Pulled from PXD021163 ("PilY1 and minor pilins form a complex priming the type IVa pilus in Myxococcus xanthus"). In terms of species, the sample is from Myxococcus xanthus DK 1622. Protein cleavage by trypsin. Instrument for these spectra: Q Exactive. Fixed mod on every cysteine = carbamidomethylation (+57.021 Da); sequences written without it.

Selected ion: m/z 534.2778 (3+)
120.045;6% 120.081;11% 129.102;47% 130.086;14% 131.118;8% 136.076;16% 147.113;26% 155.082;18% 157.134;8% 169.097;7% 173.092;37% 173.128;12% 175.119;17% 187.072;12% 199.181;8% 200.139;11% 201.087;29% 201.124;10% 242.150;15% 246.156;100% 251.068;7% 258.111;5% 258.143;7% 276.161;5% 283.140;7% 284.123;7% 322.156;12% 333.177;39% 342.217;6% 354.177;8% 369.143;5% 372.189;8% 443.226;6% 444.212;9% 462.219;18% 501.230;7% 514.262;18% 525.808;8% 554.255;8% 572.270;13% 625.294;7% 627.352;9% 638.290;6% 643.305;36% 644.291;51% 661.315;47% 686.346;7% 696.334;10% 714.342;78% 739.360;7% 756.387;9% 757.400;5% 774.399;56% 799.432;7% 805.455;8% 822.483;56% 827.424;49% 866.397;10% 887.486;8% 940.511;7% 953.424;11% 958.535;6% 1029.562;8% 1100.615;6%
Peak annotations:
- y1 +K, 147.113
- y3 +GE, 333.177
- y4 +E, 462.219
- y6 +QA, 661.315
- y7 +L, 774.399
- y8 +I, 887.486
- y10 +AA, 1029.562
- b2 +AE, 201.087
- b3 +G, 258.111
- b5 +DK, 501.230
- b6 +A, 572.270
- b7 +A, 643.305
- b7 2+, 322.156
- b8 +A, 714.342
- b9 +I, 827.424
- b10 +L, 940.511
- y1-H2O, 129.102
- y1-NH3, 130.086
- y2-H2O, 258.143
- y4-H2O, 444.212
- y6-NH3, 644.291
- y7-H2O, 756.387
- b6-H2O, 554.255
- b7-H2O, 625.294
- b8-H2O, 696.334
- a2, 173.092
- a8, 686.346
- a9, 799.432
- int. EG, 187.072
- int. KA, 200.139
- int. LQ, 242.150
- int. GDKA, 372.189
Peptide candidates:
1. AEGDKAAAILQAEGEK [very strong]
Theoretical neutral mass: 1599.8104 Da
Precursor error: +0.7 ppm
Bonds covered: 11 of 15
Measured neutral mass: 1599.812 Da
Order not shown by the fragments: A1-E2, D4-K5, Q11-A12, G14-E15